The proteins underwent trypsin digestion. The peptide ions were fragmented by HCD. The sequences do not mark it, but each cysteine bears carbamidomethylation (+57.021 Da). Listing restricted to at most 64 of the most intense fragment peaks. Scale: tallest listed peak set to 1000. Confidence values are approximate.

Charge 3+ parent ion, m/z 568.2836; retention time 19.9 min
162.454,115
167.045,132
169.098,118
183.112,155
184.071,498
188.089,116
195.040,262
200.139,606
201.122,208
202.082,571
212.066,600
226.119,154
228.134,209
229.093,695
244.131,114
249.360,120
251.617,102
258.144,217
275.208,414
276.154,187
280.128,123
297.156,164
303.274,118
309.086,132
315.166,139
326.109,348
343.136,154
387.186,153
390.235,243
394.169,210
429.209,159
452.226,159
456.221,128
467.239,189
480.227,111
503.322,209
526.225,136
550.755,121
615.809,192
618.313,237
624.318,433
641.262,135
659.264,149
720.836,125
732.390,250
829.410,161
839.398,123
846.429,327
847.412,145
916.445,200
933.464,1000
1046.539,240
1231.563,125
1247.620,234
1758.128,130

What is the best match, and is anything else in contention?
NNNISNISNNDLDKK
Certainty: 99%

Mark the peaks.
275.208 (y2), 390.235 (y3), 503.322 (y4), 732.390 (y6), 846.429 (y7), 933.464 (y8), 467.239 (y8^2), 1046.539 (y9), 1247.620 (y11), 624.318 (y11^2), 229.093 (b2), 343.136 (b3), 456.221 (b4), 829.410 (y7-17), 916.445 (y8-17), 212.066 (b2-17), 326.109 (b3-17), 526.225 (b5-17), 839.398 (b8-18), 183.112 (internal-IS-18), 184.071 (internal-SN-18), 200.139 (internal-NI-28), 201.122 (internal-IS), 202.082 (internal-SN), 228.134 (internal-NI), 244.131 (internal-DK), 297.156 (internal-NIS-18), 315.166 (internal-NIS), 429.209 (internal-NNIS)